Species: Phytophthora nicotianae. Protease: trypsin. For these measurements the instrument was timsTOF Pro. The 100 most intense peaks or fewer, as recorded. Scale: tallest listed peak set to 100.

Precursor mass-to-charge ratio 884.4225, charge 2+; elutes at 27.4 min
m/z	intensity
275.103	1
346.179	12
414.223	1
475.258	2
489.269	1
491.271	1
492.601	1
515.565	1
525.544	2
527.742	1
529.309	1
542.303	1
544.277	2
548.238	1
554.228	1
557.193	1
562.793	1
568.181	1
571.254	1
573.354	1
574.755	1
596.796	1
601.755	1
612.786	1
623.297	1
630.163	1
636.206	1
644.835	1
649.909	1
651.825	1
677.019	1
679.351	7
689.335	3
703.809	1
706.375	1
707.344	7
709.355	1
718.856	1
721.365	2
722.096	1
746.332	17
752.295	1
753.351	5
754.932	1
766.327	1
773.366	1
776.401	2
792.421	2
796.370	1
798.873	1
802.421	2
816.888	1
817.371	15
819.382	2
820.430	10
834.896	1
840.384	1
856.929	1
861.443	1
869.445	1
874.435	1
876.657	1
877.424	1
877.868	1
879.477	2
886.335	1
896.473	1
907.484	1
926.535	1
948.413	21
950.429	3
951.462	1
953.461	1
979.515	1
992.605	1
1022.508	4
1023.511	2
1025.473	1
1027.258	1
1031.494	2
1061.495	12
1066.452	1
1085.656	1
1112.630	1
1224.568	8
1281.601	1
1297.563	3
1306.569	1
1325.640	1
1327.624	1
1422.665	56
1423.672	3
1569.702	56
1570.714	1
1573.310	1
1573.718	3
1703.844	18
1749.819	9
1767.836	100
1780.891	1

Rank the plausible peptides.
1) VVM(ox)PTYIMAPTEDER (prob. 99%)

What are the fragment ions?
1767.836 prec, 1422.665 y(12), 1569.702 y(13), 948.413 y(8), 746.332 y(6), 817.371 y(7), 346.179 b(3), 1061.495 y(9), 820.430 b(7), 1224.568 y(10), 707.344 b(6), 679.351 a(6), 1022.508 b(9), 689.335 b(6)-H2O, 1423.672 y(12) 13C, 1023.511 b(9) 13C, 475.258 PTYI internal, 802.421 b(7)-H2O, 544.277 b(5), 834.896 y(14)++, 548.238 y(4), 951.462 b(8), 1570.714 y(13) 13C, 612.786 y(10)++

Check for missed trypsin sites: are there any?
Missed sites: 0.

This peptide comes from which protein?
Dynein light chain (L914_21087, W2M4M1), residues 17 to 31; the same sequence is also encoded elsewhere (other genes: 2).

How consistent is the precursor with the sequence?
A theoretical m/z of 884.4182 puts the error at +4.8 ppm.